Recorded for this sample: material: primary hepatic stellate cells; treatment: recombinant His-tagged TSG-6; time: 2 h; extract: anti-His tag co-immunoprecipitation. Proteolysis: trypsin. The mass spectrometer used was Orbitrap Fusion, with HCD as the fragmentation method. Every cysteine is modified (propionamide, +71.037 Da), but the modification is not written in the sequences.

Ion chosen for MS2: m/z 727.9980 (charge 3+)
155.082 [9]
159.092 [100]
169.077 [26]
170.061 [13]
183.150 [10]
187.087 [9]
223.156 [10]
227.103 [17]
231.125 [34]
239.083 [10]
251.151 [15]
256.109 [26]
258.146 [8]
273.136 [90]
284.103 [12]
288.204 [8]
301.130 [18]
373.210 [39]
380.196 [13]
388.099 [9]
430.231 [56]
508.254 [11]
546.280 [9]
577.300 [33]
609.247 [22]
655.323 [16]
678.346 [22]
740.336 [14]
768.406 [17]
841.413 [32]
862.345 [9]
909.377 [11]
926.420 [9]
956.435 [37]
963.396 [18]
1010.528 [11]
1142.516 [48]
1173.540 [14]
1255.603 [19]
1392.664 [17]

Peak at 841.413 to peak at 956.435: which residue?
The observed gap, 115.022, agrees with the residue mass of aspartate (D), 115.027.

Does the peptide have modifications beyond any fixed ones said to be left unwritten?
No, nothing to report.

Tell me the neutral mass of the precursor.
Computed: 2180.972 Da. Method: (m/z − 1.00728) × 3.

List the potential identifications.
NWDDMKHLWDYTFGPEK
P(correct): 0.98
Next best: none close

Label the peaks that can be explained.
  159.092 Imm-W
  273.136 a(2)
  430.231 y(4)
  1142.516 y(9)
  373.210 y(3)
  956.435 y(8)
  577.300 y(5)
  841.413 y(7)
  678.346 y(6)
  1255.603 y(10)
  301.130 b(2)
  227.103 int. PE
  1392.664 y(11)
  251.151 int. HL
  284.103 b(2)-NH3
  909.377 b(7)-H2O
  223.156 int. HL-CO
  155.082 int. GP
  258.146 y(2)-H2O

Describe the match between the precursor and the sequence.
Calculated m/z: 727.9948; error: +4.4 ppm.

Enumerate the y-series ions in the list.
y3, y4, y5, y6, y7, y8, y9, y10 and y11.

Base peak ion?
The peak at m/z 159.092 is assigned to Imm-W, which represents the immonium ion of tryptophan.